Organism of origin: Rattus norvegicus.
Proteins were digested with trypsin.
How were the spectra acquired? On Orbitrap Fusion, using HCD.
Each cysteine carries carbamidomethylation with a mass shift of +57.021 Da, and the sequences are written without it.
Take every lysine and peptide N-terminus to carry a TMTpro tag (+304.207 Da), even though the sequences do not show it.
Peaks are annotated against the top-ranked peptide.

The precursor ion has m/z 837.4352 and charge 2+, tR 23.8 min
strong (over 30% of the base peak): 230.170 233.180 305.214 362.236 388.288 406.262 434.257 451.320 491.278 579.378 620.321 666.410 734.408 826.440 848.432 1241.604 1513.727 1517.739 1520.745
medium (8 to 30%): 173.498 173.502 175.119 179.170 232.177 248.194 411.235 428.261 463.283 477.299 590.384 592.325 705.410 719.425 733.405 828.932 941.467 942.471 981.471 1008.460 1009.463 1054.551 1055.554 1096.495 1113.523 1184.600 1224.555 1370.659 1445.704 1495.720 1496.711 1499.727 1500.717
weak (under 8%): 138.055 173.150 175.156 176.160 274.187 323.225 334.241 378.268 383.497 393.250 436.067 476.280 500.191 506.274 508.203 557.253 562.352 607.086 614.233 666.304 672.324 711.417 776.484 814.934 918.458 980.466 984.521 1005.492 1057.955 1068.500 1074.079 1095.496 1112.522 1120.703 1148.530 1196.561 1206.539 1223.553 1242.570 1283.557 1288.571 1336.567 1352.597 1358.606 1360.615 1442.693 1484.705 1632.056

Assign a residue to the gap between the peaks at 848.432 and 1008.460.
Delta = 160.028; match: cysteine (C) with carbamidomethylation (residue mass 160.031).

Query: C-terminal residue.
K (lysine).

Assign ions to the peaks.
y1 +K (451.320) | y2 +Q (579.378) | y3 +S (666.410) | y4 +C (826.440) | y5 +D (941.467) | y6 +L (1054.551) | b1 +G (362.236) | b2 +E (491.278) | b3 +E (620.321) | b4 +L (733.405) | b5 +D (848.432) | b6 +C (1008.460) | b7 +S (1095.496) | b8 +Q (1223.553) | y2-NH3 (562.352) | a1 (334.241) | a2 (463.283) | a3 (592.325) | a4 (705.410) | a6 (980.466) | cleaved tag (305.214)

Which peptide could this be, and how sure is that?
GEELDCSQK (99%)
Probable second peptide in the scan: EPCGGQNTVPGVR (2+), giving y1 (175.119) | y2 (274.187) | y4 (428.261) | y10 (984.521) | b8 (1148.530) | y12 (1241.604)